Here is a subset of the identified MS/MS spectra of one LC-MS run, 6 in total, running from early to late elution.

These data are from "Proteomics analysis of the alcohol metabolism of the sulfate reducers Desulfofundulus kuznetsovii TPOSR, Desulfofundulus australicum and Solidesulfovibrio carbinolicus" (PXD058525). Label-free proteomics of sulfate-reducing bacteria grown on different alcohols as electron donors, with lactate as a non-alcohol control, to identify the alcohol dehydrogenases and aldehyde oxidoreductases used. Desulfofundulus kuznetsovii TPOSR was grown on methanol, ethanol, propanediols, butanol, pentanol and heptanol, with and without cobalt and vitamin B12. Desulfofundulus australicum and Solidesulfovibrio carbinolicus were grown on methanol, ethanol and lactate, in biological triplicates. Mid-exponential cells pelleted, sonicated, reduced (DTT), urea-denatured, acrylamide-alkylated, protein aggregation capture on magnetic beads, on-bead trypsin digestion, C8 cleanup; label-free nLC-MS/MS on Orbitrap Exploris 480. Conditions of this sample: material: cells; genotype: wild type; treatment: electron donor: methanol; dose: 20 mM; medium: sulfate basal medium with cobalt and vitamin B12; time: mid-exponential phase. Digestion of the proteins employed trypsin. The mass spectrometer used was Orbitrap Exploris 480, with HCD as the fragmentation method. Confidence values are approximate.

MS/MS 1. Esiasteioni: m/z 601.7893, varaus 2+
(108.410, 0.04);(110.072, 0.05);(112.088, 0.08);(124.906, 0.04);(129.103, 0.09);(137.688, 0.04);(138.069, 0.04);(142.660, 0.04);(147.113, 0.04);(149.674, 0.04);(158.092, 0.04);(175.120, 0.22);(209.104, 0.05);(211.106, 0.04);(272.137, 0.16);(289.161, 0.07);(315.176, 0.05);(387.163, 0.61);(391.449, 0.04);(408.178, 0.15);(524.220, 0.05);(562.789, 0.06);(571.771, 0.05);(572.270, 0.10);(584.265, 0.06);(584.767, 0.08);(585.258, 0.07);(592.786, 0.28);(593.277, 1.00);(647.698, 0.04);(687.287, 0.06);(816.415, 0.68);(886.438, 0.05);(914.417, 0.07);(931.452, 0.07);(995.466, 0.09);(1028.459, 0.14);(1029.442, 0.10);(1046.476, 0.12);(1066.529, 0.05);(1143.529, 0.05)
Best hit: RDDHYQVNR
Reliability: confident, 99%
Other contenders: -
Calculated monoisotopic mass: 1201.5588 Da
Intensity explained: 74%
From protein: Chemotaxis protein CheR (C3Y92_04150, A0A4P6HIU2)
Measured neutral mass: 1201.564 Da
Peak identities: y1 = 175.12, y2 = 289.16, y6 = 816.42, y8 = 1046.48, b2 = 272.14, b3 = 387.16, b4 = 524.22, b5 = 687.29, b6 2+ = 408.18, b7 = 914.42, b8 = 1028.46, y1-NH3 = 158.09, y8-NH3 = 1029.44, prec-H2O 2+ = 592.79, prec-NH3 2+ = 593.28, immonium H = 110.07, immonium R-NH3 = 112.09

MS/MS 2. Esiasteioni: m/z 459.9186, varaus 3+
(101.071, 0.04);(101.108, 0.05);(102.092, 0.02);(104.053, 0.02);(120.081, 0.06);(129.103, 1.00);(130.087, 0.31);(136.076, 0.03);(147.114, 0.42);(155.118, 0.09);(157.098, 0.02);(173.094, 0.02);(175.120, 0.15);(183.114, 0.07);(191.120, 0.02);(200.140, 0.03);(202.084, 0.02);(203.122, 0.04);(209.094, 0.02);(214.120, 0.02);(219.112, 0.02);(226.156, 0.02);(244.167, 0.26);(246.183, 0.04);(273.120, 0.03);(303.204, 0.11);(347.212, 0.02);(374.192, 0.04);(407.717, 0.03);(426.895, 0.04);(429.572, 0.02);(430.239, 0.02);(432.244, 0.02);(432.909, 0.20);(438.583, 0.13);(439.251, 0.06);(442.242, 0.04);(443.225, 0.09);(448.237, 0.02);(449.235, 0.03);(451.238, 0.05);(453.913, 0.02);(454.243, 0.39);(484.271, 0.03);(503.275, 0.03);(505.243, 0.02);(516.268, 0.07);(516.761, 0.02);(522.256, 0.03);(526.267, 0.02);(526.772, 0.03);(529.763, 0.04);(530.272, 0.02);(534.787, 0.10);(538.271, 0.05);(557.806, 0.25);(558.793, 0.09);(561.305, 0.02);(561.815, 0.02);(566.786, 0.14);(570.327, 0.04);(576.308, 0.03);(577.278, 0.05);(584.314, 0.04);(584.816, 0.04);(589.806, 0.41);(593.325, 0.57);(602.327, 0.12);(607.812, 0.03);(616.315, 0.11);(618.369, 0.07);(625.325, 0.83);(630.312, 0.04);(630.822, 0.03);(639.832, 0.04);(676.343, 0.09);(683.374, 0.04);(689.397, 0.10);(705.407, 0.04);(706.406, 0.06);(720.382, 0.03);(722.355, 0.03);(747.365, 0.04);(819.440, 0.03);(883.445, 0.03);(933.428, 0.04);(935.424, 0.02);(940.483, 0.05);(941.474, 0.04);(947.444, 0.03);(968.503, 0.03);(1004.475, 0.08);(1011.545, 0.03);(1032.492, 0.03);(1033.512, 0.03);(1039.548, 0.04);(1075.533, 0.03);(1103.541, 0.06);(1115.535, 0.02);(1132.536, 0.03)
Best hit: KAFQRPM[Oxidation]AEGVK
Reliability: confident, 99%
Other contenders: -
Calculated monoisotopic mass: 1376.7235 Da
Intensity explained: 64%
From protein: fructose-bisphosphate aldolase (C3Y92_01955, A0A4P6HJS8)
Measured neutral mass: 1376.734 Da
Peak identities: y1 = 147.11, y2 = 246.18, y3 = 303.20, y4 = 432.24, y5 = 503.28, y7 = 747.37, y7 2+ = 374.19, y9 2+ = 516.27, y10 2+ = 589.81, y11 2+ = 625.33, b2 = 200.14, b3 = 347.21, b9 = 1075.53, b9 2+ = 538.27, b10 = 1132.54, b10 2+ = 566.79, b11 2+ = 616.32, y1-H2O = 129.10, y1-NH3 = 130.09, y7-CH4SO = 683.37, y9-CH4SO 2+ = 484.27, y10-CH4SO 2+ = 557.81, y11-CH4SO 2+ = 593.33, b2-NH3 = 183.11, b9-CH4SO = 1011.55, b9-NH3 2+ = 529.76, b10-NH3 = 1115.54, b11-NH3 2+ = 607.81, a1 = 101.11, prec-CH4SO 3+ = 438.58, prec-H2O 3+ = 453.91, prec-NH3 3+ = 454.24, immonium Q = 101.07, immonium M = 104.05, immonium F = 120.08

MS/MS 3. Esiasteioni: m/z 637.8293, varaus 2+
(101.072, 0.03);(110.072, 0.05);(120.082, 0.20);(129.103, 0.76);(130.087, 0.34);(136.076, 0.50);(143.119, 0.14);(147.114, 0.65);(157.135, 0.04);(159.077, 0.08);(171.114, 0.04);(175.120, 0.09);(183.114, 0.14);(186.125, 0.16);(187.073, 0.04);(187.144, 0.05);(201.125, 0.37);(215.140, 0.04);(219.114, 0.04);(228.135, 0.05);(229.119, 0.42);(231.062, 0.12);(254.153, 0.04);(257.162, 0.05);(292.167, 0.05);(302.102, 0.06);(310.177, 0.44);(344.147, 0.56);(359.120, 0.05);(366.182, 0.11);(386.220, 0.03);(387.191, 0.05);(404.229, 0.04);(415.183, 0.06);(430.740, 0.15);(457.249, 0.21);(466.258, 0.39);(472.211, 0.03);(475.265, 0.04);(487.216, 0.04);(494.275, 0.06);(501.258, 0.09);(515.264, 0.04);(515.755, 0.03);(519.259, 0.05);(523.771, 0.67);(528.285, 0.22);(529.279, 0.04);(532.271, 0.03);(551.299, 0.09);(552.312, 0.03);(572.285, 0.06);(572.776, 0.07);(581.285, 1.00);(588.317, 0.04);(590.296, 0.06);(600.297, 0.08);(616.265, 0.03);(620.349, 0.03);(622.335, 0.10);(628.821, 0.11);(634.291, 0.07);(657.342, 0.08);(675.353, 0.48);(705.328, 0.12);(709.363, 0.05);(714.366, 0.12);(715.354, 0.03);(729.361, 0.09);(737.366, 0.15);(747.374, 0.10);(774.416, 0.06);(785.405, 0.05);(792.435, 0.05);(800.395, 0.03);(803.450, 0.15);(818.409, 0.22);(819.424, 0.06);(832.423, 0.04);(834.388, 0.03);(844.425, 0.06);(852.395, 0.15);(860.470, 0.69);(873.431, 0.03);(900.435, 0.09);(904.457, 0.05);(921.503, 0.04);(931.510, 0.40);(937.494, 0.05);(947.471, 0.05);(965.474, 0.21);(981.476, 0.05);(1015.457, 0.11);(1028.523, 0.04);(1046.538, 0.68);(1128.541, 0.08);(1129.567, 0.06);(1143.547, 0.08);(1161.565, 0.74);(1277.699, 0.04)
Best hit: IDDAGKFAFYK
Reliability: confident, 99%
Other contenders: -
Calculated monoisotopic mass: 1273.6343 Da
Intensity explained: 80%
From protein: Branched-chain amino acid ABC transporter substrate-binding protein (C3Y92_15025, A0A4P6HST2)
Measured neutral mass: 1273.644 Da
Peak identities: y1 = 147.11, y2 = 310.18, y3 = 457.25, y4 = 528.29, y5 = 675.35, y6 = 803.45, y7 = 860.47, y7 2+ = 430.74, y8 = 931.51, y8 2+ = 466.26, y9 = 1046.54, y9 2+ = 523.77, y10 = 1161.57, y10 2+ = 581.29, b2 = 229.12, b3 = 344.15, b4 = 415.18, b5 = 472.21, b6 = 600.30, b7 = 747.37, b8 = 818.41, b9 = 965.47, b10 = 1128.54, y1-H2O = 129.10, y1-NH3 = 130.09, y2-H2O = 292.17, y9-H2O = 1028.52, y9-NH3 2+ = 515.26, y10-H2O = 1143.55, y10-H2O 2+ = 572.29, y10-NH3 2+ = 572.78, b7-H2O = 729.36, b8-H2O = 800.40, b9-H2O = 947.47, a2 = 201.13, a4 = 387.19, prec-H2O 2+ = 628.82, internal DA-CO = 159.08, internal GK = 186.13, internal DA = 187.07, internal FA = 219.11, internal DD = 231.06, internal AGK = 257.16, internal DDA = 302.10, internal DDAG = 359.12, internal FAF = 366.18, internal AGKF = 404.23, immonium F = 120.08, immonium Y = 136.08

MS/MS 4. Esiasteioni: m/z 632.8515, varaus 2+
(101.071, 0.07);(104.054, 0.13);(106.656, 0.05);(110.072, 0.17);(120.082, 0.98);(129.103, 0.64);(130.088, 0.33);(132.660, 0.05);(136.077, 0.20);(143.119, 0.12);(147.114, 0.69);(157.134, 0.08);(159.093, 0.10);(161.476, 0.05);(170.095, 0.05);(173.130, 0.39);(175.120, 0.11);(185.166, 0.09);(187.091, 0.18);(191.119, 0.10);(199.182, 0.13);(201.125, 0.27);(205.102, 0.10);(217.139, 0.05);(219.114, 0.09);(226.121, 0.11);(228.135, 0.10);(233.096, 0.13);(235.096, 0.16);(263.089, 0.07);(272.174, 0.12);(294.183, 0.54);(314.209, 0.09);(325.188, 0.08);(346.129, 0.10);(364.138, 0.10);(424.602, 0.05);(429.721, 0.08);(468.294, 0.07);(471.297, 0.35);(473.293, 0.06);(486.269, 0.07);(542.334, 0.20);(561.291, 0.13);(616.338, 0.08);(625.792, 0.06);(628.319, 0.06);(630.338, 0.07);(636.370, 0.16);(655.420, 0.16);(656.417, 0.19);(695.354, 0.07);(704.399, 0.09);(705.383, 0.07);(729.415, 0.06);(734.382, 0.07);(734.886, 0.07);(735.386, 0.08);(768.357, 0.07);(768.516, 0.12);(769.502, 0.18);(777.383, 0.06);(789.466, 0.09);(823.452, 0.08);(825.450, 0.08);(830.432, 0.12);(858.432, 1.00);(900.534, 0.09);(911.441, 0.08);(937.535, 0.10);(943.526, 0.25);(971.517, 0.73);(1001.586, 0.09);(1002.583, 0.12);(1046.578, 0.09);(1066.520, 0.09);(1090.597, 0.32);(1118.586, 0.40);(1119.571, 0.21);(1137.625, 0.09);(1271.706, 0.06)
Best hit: FAWRPAEIFK
Reliability: confident, 98%
Other contenders: -
Calculated monoisotopic mass: 1263.6764 Da
Intensity explained: 49%
From protein: Dihydroorotase (pyrC, A0A4P6HJ11)
Measured neutral mass: 1263.688 Da
Peak identities: y1 = 147.11, y2 = 294.18, y6 = 704.40, y8 = 1046.58, b2 = 219.11, b4 = 561.29, b7 = 858.43, b7 2+ = 429.72, b8 = 971.52, b9 = 1118.59, y1-H2O = 129.10, y1-NH3 = 130.09, a2 = 191.12, a7 = 830.43, a8 = 943.53, a9 = 1090.60, immonium F = 120.08, immonium W = 159.09

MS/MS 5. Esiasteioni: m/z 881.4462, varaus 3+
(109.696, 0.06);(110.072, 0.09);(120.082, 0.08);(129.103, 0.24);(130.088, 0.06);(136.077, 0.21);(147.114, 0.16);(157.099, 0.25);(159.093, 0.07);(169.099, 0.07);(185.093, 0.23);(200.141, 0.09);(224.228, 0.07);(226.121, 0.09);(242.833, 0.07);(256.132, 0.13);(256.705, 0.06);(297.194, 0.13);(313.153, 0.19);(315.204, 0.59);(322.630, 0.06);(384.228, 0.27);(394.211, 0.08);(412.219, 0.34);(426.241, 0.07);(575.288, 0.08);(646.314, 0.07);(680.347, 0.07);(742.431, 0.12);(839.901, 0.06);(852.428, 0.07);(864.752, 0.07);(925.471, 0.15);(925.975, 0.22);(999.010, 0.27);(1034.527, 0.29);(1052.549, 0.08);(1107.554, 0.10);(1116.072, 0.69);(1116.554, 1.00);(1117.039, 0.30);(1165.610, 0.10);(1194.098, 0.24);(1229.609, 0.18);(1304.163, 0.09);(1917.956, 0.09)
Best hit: SPAGVYAFGTAFAYRPEDLWQPAK
Reliability: fairly confident, 90%
Other contenders: -
Calculated monoisotopic mass: 2641.2965 Da
Intensity explained: 72%
From protein: YkuD domain-containing protein (C3Y92_09705, A0A4P6HJU0)
Measured neutral mass: 2641.317 Da
Peak identities: y1 = 147.11, y3 = 315.20, y6 = 742.43, y16 2+ = 925.47, y17 2+ = 999.01, y18 2+ = 1034.53, y19 2+ = 1116.07, y20 2+ = 1165.61, y21 2+ = 1194.10, y22 2+ = 1229.61, b2 = 185.09, b3 = 256.13, b4 = 313.15, b5 = 412.22, b6 = 575.29, b7 = 646.31, y1-H2O = 129.10, y1-NH3 = 130.09, y2-H2O = 200.14, y3-H2O = 297.19, y4-NH3 = 426.24, y19-NH3 2+ = 1107.55, b5-H2O = 394.21, a2 = 157.10, a5 = 384.23, internal PA = 169.10, internal QP = 226.12, immonium F = 120.08, immonium Y = 136.08, immonium W = 159.09, y16 2+ 13C = 925.98

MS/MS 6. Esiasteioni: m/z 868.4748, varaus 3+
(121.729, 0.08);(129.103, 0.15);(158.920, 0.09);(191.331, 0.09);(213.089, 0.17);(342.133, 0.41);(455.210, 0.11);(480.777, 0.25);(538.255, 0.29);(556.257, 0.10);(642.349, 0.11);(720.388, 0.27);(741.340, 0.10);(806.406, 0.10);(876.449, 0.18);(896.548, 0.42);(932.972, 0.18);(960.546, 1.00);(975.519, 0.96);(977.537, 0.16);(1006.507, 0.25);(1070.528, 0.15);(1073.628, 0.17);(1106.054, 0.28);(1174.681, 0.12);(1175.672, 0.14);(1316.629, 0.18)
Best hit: GYIDKGELVPDEITIPM[Oxidation]ILETLK
Reliability: fairly confident, 90%
Other contenders: -
Calculated monoisotopic mass: 2602.3816 Da
Intensity explained: 59%
From protein: Adenylate kinase (adk, A0A4P6I2T3)
Measured neutral mass: 2602.403 Da
Peak identities: y8 = 960.55, y8 2+ = 480.78, y9 = 1073.63, y10 = 1174.68, b8 = 876.45, b9 = 975.52, y1-H2O = 129.10, y8-CH4SO = 896.55, internal PD = 213.09, internal PDE = 342.13